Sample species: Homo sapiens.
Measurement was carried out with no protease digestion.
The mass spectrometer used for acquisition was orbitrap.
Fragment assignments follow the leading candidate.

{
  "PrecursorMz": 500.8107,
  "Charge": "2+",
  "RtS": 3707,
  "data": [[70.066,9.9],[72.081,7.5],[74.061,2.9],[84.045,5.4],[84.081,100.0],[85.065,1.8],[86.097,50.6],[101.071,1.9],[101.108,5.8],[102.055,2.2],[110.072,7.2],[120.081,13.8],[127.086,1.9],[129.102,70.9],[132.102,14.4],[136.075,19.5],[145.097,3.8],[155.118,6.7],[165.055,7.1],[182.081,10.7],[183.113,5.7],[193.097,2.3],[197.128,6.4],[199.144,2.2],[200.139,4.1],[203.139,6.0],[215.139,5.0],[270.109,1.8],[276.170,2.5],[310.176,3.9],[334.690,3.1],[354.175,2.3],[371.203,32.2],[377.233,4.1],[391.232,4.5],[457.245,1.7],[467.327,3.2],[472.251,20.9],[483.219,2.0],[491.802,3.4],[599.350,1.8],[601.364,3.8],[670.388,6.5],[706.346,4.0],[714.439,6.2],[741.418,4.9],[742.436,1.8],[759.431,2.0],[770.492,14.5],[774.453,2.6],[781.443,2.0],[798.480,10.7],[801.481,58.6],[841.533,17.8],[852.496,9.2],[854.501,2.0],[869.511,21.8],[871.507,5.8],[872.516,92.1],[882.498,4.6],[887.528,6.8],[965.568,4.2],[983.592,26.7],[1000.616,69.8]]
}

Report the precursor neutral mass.
999.607 Da, where the mass equals 2 times (m/z − 1.00728).

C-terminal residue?
It is leucine or isoleucine (L/I).

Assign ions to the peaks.
immonium E-H2O (84.045); immonium K-NH3 (84.081); immonium L/I (86.097); a1 (101.108); immonium E (102.055); y1 (132.102); b2-NH3 (183.113); b2 (200.139); y2 (203.139); b6-NH3^2 (334.690); b7-NH3^2 (391.232); p-H2O^2 (491.802); y5 (601.364); y6 (714.439); b7-NH3 (781.443); b7 (798.480); y7 (801.481); b8-NH3 (852.496); y8-H2O (854.501); b8 (869.511); y8 (872.516); p (1000.616)

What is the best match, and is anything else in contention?
KASLRELAL
Estimated probability: 99%
Other candidates: nothing close

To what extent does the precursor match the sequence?
The theoretical m/z is 500.8111, which gives an error of -0.8 ppm.

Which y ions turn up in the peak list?
y1, y2, y5, y6, y7 and y8.